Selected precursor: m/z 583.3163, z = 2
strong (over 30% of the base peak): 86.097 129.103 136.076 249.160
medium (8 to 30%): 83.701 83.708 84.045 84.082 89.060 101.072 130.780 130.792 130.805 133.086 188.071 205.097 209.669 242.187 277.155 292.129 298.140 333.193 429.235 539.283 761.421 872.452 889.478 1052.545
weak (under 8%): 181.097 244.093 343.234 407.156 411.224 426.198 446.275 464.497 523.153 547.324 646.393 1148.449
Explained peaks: imm(Q-NH3) at 84.045 | imm(K-NH3) at 84.082 | imm(L/I) at 86.097 | imm(Q) at 101.072 | imm(Y) at 136.076 | y1 at 205.097 | internal-LK at 242.187 | internal-QD at 244.093 | a2 at 249.160 | b2 at 277.155 | internal-YQ at 292.129 | y2 at 333.193 | internal-TLK at 343.234 | internal-YQD at 407.156 | internal-DVTL at 429.235 | y3 at 446.275 | y4 at 547.324 | y5 at 646.393 | y6 at 761.421 | y7-NH3 at 872.452 | y7 at 889.478 | y8 at 1052.545
Putative peptide: IYQDVTLKW [0.99]
Molecular formula: C56H84N12O15; Theoretical neutral mass: 1164.6179 Da; Precursor mass error: +0.1 ppm; Intensity explained: 66%; Bonds covered: 8 of 8; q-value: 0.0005; From protein: Protein PTHB1 (BBS9, Q3SYG4); Organism: Homo sapiens; Neutral mass: 1164.618 Da

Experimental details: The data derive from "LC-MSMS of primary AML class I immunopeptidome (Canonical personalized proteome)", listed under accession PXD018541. This one is from Homo sapiens. About 98 million thawed leukemic blasts were snap-frozen. MHC class I peptides were immunopurified and analysed by label-free LC-MS/MS on a Q Exactive HF, mostly in two technical replicates per sample. Sample conditions: material: leukemic blasts; clinical group: acute myeloid leukemia; extract: MHC class I peptides. Keep in mind that nobody digested this sample with a protease before measuring it. The peptides were measured on Q Exactive HF.